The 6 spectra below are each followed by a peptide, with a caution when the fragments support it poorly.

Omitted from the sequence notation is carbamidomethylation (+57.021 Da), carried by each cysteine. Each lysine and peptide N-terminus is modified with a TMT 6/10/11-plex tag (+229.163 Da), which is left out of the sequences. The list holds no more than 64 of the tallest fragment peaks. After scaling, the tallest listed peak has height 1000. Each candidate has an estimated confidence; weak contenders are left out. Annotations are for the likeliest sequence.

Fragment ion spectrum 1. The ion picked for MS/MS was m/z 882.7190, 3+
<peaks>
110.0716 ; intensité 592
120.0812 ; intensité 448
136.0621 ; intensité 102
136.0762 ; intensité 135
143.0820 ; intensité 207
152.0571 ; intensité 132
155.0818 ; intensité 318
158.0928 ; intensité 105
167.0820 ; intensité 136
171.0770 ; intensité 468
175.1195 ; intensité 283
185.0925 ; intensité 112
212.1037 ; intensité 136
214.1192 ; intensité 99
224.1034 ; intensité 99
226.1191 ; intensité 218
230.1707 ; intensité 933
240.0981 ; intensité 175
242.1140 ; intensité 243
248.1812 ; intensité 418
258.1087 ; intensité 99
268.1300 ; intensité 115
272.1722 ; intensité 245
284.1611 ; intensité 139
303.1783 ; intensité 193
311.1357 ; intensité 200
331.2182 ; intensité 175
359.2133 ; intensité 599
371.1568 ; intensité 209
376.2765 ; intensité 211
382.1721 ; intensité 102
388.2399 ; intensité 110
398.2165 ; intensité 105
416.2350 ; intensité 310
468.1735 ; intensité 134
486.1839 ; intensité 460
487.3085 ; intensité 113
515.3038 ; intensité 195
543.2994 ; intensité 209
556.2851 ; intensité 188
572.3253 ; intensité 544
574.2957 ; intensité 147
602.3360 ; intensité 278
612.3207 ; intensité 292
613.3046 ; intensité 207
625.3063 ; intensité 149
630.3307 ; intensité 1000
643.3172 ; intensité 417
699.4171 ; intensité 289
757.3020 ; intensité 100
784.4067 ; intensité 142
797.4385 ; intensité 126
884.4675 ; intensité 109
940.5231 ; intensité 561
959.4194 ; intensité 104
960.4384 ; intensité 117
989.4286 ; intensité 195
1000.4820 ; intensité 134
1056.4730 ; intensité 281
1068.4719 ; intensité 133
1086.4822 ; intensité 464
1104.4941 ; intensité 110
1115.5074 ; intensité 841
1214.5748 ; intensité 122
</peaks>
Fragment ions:
175.1195 → y1 +R
303.1783 → y2 +Q
574.2957 → y5 +PSS
359.2133 → b1 +E
543.2994 → b3 +PS
630.3307 → b4 +S
784.4067 → b6 +PG
1000.4820 → b8 +TD
1115.5074 → b9 +D
1214.5748 → b10 +V
158.0928 → y1-NH3
556.2851 → y5-H2O
643.3172 → y6-H3PO4
989.4286 → y10-H3PO4
1086.4822 → y11-H3PO4
612.3207 → b4-H2O
331.2182 → a1
515.3038 → a3
602.3360 → a4
224.1034 → internal SPG-H2O
242.1140 → internal SPG
371.1568 → internal PGTD
486.1839 → internal PGTDD
120.0812 → immonium F
230.1707 → cleaved tag
Call: EPSSPGTDDVFTPGSSDS[+79.9663]PSSQR (very likely); else EPSSPGTDDVFTPGSSDSPSS[+79.9663]QR (long shot); else EPSSPGTDDVFTPGSSDSPS[+79.9663]SQR (long shot)
The peaks do not settle the modification site.
Molecular formula: C103[13C]4H166N28[15N]O47P | Theoretical neutral mass: 2645.1333 Da | Error: +0.7 ppm | Stretches of unproven order: P2-S3, P5-G6, T7-D8, F11-S18, P19-S21

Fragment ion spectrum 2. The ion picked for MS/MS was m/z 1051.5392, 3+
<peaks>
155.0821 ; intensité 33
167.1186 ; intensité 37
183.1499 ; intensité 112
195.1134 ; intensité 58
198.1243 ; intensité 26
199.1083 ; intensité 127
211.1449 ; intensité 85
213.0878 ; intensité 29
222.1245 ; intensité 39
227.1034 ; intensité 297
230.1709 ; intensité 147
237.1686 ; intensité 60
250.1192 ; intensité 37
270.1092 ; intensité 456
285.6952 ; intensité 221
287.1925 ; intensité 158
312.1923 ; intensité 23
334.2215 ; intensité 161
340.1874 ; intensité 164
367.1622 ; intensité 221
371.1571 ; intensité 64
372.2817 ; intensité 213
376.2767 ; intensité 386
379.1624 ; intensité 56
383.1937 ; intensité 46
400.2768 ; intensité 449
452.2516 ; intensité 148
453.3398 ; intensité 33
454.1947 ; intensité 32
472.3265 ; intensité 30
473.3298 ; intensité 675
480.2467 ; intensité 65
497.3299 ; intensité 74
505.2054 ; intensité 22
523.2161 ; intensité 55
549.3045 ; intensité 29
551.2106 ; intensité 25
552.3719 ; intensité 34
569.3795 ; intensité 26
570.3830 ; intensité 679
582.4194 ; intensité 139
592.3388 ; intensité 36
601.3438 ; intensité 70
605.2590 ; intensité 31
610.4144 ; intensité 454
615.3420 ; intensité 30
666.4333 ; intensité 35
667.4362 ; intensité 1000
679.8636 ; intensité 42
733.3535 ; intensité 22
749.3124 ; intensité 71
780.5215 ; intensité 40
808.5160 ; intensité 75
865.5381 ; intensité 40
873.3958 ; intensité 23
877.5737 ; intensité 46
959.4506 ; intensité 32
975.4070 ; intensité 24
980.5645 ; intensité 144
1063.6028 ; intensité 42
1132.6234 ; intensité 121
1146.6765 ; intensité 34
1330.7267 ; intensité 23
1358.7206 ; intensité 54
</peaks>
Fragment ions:
376.2767 → y1 +K
473.3298 → y2 +P
237.1686 → y2^2
570.3830 → y3 +P
285.6952 → y3^2
667.4362 → y4 +P
334.2215 → y4^2
780.5215 → y5 +L
877.5737 → y6 +P
1146.6765 → y9 +PGD
287.1925 → b1 +G
400.2768 → b2 +I
497.3299 → b3 +P
610.4144 → b4 +L
808.5160 → b6 +PT
865.5381 → b7 +G
980.5645 → b8 +D
552.3719 → y3-H2O
1063.6028 → b9-H3PO4
372.2817 → a2
582.4194 → a4
155.0821 → internal PG
167.1186 → internal PP-CO
183.1499 → internal IP-CO
195.1134 → internal PP
199.1083 → internal PT
211.1449 → internal IP
213.0878 → internal DP
227.1034 → internal PE
270.1092 → internal PGD
312.1923 → internal LPT
340.1874 → internal PEL
367.1622 → internal PGDP
371.1571 → internal PTGD
383.1937 → internal LPGD
480.2467 → internal PGDPL
230.1709 → cleaved tag
Call: GIPLPTGDT[+79.9663]S[+79.9663]PEPELLPGDPLPPPK (near certain)
Molecular formula: C132[13C]8H226N28[15N]2O47P2 | Theoretical neutral mass: 3151.5901 Da | Error: +1.8 ppm | Stretches of unproven order: P5-T6, T9-L16, P17-D19

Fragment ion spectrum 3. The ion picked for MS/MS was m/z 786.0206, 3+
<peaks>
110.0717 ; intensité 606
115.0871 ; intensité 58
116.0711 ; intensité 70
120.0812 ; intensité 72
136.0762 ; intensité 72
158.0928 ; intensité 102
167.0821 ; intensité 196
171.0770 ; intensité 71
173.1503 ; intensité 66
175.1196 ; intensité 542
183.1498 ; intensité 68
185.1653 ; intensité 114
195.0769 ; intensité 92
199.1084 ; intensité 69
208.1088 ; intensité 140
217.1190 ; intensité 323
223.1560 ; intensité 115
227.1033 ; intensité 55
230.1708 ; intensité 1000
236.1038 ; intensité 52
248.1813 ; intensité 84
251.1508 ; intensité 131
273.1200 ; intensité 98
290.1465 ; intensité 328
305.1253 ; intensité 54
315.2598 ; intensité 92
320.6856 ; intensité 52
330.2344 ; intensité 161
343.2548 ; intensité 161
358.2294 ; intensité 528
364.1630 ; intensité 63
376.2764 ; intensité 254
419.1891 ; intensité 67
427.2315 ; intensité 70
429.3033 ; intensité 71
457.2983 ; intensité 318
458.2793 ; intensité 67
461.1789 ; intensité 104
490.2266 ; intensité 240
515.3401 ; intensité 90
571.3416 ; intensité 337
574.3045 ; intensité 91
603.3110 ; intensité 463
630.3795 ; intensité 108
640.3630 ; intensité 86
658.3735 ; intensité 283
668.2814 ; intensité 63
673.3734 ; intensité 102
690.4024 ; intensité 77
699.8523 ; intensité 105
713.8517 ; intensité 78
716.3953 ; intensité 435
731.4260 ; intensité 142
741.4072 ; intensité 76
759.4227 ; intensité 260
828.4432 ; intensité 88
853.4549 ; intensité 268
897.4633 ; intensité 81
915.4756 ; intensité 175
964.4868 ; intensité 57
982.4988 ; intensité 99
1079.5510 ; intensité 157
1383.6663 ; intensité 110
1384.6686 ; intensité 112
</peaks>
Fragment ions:
175.1196 → y1 +R
290.1465 → y2 +D
419.1891 → y3 +E
490.2266 → y4 +A
603.3110 → y5 +L
716.3953 → y6 +L
853.4549 → y7 +H
427.2315 → y7^2
982.4988 → y8 +E
1079.5510 → y9 +P
358.2294 → b1 +Q
457.2983 → b2 +V
571.3416 → b3 +N
658.3735 → b4 +S
759.4227 → b5 +T
158.0928 → y1-NH3
273.1200 → y2-NH3
964.4868 → y8-H2O
640.3630 → b4-H2O
741.4072 → b5-H2O
828.4432 → b6-H2O
915.4756 → b7-H3PO4
330.2344 → a1
429.3033 → a2
630.3795 → a4
731.4260 → a5
199.1084 → internal PE-CO
223.1560 → internal HL-CO
227.1033 → internal PE
251.1508 → internal HL
364.1630 → internal PEH
110.0717 → immonium H
230.1708 → cleaved tag
Call: QVNSTSS[+79.9663]PS[+79.9663]PEHLLAEDR (toss-up); else QVNSTS[+79.9663]SPS[+79.9663]PEHLLAEDR (long shot)
The peaks do not settle the modification site.

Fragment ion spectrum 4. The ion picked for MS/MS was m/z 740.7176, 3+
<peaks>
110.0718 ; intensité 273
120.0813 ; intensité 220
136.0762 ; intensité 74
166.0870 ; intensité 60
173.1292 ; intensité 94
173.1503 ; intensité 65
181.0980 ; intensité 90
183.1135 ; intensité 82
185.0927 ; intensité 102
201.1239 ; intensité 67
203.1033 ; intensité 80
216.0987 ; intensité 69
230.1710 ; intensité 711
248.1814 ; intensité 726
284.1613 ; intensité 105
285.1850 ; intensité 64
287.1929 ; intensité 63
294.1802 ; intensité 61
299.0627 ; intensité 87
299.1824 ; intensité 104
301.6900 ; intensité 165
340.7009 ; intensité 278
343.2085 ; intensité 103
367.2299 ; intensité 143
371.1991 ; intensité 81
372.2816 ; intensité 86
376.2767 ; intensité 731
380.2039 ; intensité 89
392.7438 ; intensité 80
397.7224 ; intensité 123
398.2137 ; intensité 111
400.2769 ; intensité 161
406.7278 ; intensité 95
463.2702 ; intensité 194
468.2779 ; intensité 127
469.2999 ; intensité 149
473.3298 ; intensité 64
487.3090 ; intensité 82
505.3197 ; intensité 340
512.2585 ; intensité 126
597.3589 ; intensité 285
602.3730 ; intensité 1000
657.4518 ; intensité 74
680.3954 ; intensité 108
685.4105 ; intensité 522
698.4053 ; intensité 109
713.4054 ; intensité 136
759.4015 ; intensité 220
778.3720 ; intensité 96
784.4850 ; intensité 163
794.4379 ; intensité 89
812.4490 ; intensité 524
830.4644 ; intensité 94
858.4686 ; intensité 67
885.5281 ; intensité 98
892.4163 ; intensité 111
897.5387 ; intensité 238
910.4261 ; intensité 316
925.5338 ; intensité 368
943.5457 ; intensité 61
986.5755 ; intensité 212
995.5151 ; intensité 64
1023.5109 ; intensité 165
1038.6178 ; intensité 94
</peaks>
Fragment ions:
376.2767 → y1 +K
505.3197 → y2 +E
602.3730 → y3 +P
301.6900 → y3^2
287.1929 → b1 +G
400.2769 → b2 +I
910.4261 → b6
1023.5109 → b7 +L
487.3090 → y2-H2O
685.4105 → y4-H3PO4
343.2085 → y4-H3PO4^2
784.4850 → y5-H3PO4
392.7438 → y5-H3PO4^2
885.5281 → y6-H3PO4
986.5755 → y7-H3PO4
469.2999 → b3-H3PO4
597.3589 → b4-H3PO4
698.4053 → b5-H3PO4
778.3720 → b5-H2O
812.4490 → b6-H3PO4
892.4163 → b6-H2O
925.5338 → b7-H3PO4
1038.6178 → b8-H3PO4
372.2816 → a2
995.5151 → a7
173.1292 → internal TV-CO
183.1135 → internal TV-H2O
185.0927 → internal TT-H2O
201.1239 → internal TV
203.1033 → internal TT
216.0987 → internal TN
230.1710 → cleaved tag
Call: GIS[+79.9663]QTNLITTVT[+79.9663]PEK (near certain)
Molecular formula: C85[13C]8H162N20[15N]2O35P2 | Theoretical neutral mass: 2219.1257 Da | Error: +2.4 ppm | Stretches of unproven order: S3-N6, I8-T12

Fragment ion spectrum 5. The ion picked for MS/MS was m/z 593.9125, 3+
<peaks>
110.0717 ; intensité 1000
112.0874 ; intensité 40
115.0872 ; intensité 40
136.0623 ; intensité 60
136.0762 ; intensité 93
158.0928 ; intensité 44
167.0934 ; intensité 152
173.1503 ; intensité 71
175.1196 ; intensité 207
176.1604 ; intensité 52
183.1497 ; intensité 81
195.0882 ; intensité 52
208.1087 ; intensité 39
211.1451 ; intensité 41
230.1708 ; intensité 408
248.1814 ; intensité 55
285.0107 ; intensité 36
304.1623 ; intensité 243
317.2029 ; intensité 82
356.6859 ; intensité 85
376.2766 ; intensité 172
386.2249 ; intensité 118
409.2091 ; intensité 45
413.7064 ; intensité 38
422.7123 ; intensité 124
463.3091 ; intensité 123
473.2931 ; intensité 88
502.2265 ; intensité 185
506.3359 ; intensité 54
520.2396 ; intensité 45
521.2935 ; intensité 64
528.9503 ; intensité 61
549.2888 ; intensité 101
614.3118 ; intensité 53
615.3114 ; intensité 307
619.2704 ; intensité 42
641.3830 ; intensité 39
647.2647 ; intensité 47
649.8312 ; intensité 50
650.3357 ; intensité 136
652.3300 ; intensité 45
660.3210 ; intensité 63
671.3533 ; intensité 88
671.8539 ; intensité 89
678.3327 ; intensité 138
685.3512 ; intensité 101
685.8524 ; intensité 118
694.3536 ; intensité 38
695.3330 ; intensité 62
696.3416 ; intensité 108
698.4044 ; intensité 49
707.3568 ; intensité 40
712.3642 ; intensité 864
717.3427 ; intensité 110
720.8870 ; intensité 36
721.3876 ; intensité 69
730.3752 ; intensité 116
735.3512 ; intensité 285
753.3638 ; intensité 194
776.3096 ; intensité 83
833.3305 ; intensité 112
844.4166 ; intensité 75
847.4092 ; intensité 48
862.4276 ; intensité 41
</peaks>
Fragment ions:
175.1196 → y1 +R
304.1623 → y2 +E
317.2029 → b1 +S
647.2647 → b3 +S[+79.9663]Y
776.3096 → b4 +E
833.3305 → b5 +G
158.0928 → y1-NH3
502.2265 → y4-H3PO4
615.3114 → y5-H3PO4
712.3642 → y6-H3PO4
356.6859 → y6-H3PO4^2
386.2249 → b2-H3PO4
549.2888 → b3-H3PO4
678.3327 → b4-H3PO4
735.3512 → b5-H3PO4
619.2704 → a3
167.0934 → internal GH-CO
183.1497 → internal PL-CO
195.0882 → internal GH
211.1451 → internal PL
110.0717 → immonium H
112.0874 → immonium R-NH3
136.0762 → immonium Y
230.1708 → cleaved tag
Call: SS[+79.9663]YEGHPLS[+79.9663]EER (very likely); else S[+79.9663]SYEGHPLS[+79.9663]EER (long shot)
The peaks do not settle the modification site.
Molecular formula: C66[13C]4H109N18[15N]O31P2 | Theoretical neutral mass: 1778.7117 Da | Error: +2.2 ppm | Stretches of unproven order: S2-Y3, H6-E10

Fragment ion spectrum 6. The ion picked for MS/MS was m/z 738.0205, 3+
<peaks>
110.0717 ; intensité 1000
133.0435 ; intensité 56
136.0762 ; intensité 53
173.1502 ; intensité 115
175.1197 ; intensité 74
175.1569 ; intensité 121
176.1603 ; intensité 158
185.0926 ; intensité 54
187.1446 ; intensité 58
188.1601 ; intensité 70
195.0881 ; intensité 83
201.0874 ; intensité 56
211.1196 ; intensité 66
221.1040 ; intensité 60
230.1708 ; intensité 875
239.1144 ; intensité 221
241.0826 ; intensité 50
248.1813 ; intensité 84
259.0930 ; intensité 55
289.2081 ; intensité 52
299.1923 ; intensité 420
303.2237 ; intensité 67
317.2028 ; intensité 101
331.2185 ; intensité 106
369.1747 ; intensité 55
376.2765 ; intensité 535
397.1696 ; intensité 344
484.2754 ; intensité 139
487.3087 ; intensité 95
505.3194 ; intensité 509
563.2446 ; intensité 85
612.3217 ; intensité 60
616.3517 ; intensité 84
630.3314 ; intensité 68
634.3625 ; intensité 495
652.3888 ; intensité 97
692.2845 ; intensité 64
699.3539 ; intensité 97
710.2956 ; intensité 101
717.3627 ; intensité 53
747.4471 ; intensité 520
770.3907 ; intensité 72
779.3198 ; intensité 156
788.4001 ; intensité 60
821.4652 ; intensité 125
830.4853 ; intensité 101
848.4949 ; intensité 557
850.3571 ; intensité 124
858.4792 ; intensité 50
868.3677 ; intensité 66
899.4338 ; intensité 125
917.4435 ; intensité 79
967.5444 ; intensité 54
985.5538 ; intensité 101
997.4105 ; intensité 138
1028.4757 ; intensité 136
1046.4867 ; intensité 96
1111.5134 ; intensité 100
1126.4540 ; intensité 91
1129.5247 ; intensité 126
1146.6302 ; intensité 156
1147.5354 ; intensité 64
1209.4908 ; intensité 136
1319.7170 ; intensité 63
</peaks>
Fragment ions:
376.2765 → y1 +K
505.3194 → y2 +E
634.3625 → y3 +E
747.4471 → y4 +L
848.4949 → y5 +T
985.5538 → y6 +H
397.1696 → b1 +S[+79.9663]
710.2956 → b4 +PSE
868.3677 → b6 +SA
997.4105 → b7 +E
1126.4540 → b8 +E
487.3087 → y2-H2O
616.3517 → y3-H2O
830.4853 → y5-H2O
967.5444 → y6-H2O
484.2754 → y6-H2O^2
563.2446 → b3-H2O
612.3217 → b4-H3PO4
692.2845 → b4-H2O
699.3539 → b5-H3PO4
779.3198 → b5-H2O
770.3907 → b6-H3PO4
850.3571 → b6-H2O
899.4338 → b7-H3PO4
1028.4757 → b8-H3PO4
1129.5247 → b9-H3PO4
1209.4908 → b9-H2O
369.1747 → a1
185.0926 → internal PS
201.0874 → internal AE
211.1196 → internal TH-CO
221.1040 → internal TH-H2O
239.1144 → internal TH
241.0826 → internal EE-H2O
259.0930 → internal EE
110.0717 → immonium H
230.1708 → cleaved tag
Call: S[+79.9663]PSESAEETHTLEEK (near certain)
Molecular formula: C84[13C]8H149N20[15N]2O38P | Theoretical neutral mass: 2211.0350 Da | Error: +2.1 ppm | Stretches of unproven order: P2-E4, S5-A6

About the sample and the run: The specimen is from Mus musculus.